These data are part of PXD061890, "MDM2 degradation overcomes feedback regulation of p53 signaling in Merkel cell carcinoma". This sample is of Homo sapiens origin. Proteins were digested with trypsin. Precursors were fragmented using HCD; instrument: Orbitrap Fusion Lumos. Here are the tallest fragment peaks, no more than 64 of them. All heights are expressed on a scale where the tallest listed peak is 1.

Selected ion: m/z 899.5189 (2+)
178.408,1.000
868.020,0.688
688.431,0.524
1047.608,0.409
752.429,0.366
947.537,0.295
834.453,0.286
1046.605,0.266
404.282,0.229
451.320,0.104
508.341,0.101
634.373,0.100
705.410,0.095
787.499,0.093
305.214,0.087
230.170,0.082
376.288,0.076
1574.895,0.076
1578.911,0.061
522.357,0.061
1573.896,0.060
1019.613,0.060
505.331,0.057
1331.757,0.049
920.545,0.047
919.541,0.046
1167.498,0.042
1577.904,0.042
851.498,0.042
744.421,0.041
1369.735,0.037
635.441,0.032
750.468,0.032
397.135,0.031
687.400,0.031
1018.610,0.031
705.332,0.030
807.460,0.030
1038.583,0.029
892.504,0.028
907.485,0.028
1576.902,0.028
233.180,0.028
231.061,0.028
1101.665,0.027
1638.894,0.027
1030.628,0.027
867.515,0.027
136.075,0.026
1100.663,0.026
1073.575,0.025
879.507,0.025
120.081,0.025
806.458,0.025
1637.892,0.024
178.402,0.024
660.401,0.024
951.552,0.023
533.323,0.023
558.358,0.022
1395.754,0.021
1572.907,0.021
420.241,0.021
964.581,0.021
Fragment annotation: 688.431 y4-CH4SO, 752.429 y4, 947.537 b6, 834.453 b5, 1046.605 b7, 404.282 b1, 451.320 y1, 508.341 y2, 634.373 b3, 705.410 b4, 787.499 y5-CH4SO, 305.214 cleaved tag, 376.288 a1, 505.331 b2, 920.545 a6 M+1, 919.541 a6, 851.498 y5, 687.400 b4-H2O, 1018.610 a7, 1101.665 y8-CH4SO M+1, 867.515 p-CH4SO^2, 1100.663 y8-CH4SO, 806.458 a5, 964.581 y6
Candidates:
* (tmtpro)-VTEAEIVPM(ox)GK(tmtpro) - 0.99
Molecular formula: C67[13C]14H138N14[15N]4O24S | Monoisotopic mass: 1797.0203 Da | Precursor mass error: +1.6 ppm | Backbone bonds with an ion: 9 of 10 | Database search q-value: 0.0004 | Protein match: Filamin-B (FLNB, O75369) | Location: 2140-2150 | Neutral mass: 1797.023 Da | Residues whose order the peaks leave open: P8-M9